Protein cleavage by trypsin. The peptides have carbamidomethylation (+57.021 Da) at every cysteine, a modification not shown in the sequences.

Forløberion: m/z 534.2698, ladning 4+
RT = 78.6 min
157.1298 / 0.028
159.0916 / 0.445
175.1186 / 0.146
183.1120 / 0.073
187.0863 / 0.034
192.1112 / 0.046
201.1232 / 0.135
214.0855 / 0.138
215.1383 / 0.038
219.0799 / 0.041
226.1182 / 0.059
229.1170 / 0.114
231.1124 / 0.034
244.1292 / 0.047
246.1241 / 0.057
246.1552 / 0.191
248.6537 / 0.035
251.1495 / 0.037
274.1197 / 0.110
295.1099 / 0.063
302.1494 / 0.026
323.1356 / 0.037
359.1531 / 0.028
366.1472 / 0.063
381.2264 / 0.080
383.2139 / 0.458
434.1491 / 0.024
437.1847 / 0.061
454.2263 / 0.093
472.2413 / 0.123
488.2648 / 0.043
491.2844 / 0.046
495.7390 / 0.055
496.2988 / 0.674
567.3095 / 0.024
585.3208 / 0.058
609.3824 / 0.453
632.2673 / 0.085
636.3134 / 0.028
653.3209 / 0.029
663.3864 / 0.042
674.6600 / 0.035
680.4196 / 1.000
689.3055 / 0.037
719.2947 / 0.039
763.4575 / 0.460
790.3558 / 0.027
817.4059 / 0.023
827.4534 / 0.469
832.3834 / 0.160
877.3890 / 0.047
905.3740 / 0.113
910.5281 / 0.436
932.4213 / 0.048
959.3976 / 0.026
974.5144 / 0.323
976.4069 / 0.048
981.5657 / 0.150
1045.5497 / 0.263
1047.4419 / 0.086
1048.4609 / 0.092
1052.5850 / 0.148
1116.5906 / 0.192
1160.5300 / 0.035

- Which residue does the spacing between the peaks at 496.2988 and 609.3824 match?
  Gap: 113.0836 | Match: leucine or isoleucine (L/I) | Residue mass: 113.0841

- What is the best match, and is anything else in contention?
  1) IDDKLCSWAAFM[+15.9949]ALLHAR (99%)

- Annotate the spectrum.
  175.1186 = y1 | 246.1552 = y2 | 383.2139 = y3 | 192.1112 = y3++ | 496.2988 = y4 | 248.6537 = y4++ | 609.3824 = y5 | 680.4196 = y6 | 827.4534 = y7 | 974.5144 = y8 | 1045.5497 = y9 | 1116.5906 = y10 | 229.1170 = b2 | 472.2413 = b4 | 585.3208 = b5 | 832.3834 = b7 | 1160.5300 = b10 | 663.3864 = y6-NH3 | 763.4575 = y7-CH4SO | 910.5281 = y8-CH4SO | 981.5657 = y9-CH4SO | 454.2263 = b4-H2O | 567.3095 = b5-H2O | 201.1232 = a2 | 219.0799 = int. M[+15.9949]A | 244.1292 = int. DK | 246.1241 = int. LC-CO | 251.1495 = int. LH | 274.1197 = int. LC | 295.1099 = int. FM[+15.9949] | 359.1531 = int. DDK | 366.1472 = int. AFM[+15.9949] | 434.1491 = int. CSW | 437.1847 = int. AAFM[+15.9949] | 159.0916 = imm(W)

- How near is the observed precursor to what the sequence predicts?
  theoretical_mz=534.2698; error=+0.1 ppm.